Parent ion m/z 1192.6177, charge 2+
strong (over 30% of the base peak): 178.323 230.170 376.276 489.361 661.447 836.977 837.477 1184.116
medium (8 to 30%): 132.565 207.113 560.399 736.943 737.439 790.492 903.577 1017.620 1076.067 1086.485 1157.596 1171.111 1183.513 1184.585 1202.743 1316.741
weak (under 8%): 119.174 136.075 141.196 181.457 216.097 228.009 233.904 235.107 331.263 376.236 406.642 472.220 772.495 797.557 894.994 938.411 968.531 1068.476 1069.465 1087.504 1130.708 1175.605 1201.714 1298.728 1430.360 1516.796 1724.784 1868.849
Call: AYTNFDAERDALNIETAIK[TMT6plex] [confident, 99%]
Modified residues: a TMT 6/10/11-plex tag on K19 | Chemical formula: C102[13C]4H167N26[15N]O35 | Calculated monoisotopic mass: 2383.2222 Da | Error: -0.6 ppm | Share of listed intensity explained: 67% | Backbone bonds with an ion: 13 of 18
Annotation: imm. Y = 136.075; a2 = 207.113; internal TN = 216.097; intact tag = 230.170; b2 = 235.107; y1 = 376.276; internal DAER = 472.220; y2 = 489.361; y3 = 560.399; y4 = 661.447; y11²⁺ = 736.943; y11²⁺ 13C = 737.439; y5 = 790.492; y13²⁺ = 836.977; y13²⁺ 13C = 837.477; y6 = 903.577; y7 = 1017.620; b9 = 1068.476; y8 = 1130.708; b10 = 1183.513; precursor-NH3²⁺ = 1184.116

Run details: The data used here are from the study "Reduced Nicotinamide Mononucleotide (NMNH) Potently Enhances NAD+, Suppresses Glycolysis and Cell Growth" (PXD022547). Organism of origin: Homo sapiens. Conditions of this sample: material: cultured cells. The proteins underwent trypsin digestion. Fragment spectra were generated by HCD and measured on Orbitrap Fusion Lumos.